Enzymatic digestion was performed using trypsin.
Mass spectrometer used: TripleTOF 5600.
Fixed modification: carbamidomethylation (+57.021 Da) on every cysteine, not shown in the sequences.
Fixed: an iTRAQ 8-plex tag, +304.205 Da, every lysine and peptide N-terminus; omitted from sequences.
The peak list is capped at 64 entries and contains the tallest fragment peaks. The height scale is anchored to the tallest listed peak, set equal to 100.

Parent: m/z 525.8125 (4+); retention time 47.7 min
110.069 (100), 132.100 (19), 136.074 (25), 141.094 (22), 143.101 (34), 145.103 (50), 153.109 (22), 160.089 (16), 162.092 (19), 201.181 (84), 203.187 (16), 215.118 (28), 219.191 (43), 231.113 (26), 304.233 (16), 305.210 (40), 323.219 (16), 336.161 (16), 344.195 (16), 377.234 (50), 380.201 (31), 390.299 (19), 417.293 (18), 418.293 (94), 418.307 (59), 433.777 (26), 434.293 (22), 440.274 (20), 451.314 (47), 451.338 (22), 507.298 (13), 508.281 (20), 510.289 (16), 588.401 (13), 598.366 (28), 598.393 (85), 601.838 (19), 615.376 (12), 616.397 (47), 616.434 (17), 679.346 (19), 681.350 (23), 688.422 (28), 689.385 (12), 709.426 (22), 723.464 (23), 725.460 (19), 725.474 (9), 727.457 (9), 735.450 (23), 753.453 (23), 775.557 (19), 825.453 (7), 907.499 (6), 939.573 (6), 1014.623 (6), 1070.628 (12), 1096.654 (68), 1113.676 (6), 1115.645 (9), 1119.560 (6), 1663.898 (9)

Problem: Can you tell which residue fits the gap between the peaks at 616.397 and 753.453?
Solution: A gap of 137.056 fits histidine (H), residue mass 137.059.

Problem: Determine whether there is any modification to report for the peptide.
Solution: No.

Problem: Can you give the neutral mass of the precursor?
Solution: 2099.221 Da, i.e. (m/z − 1.00728) × 4.

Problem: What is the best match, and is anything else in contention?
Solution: {"IPTHLFTFIQFK": "almost certain, 99%"}

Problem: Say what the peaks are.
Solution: 110.069 imm H | 418.293 b1 | 598.393 y2 | 1096.654 b7-H2O | 377.234 b4²⁺ | 451.314 y1 | 616.397 b3 | 305.210 whole tag | 433.777 b5²⁺ | 753.453 b4 | 735.450 b4-H2O | 434.293 y1-NH3 | 709.426 y3-NH3 | 725.460 a4 | 390.299 a1 | 588.401 a3 | 507.298 b6²⁺ | 1070.628 y6-NH3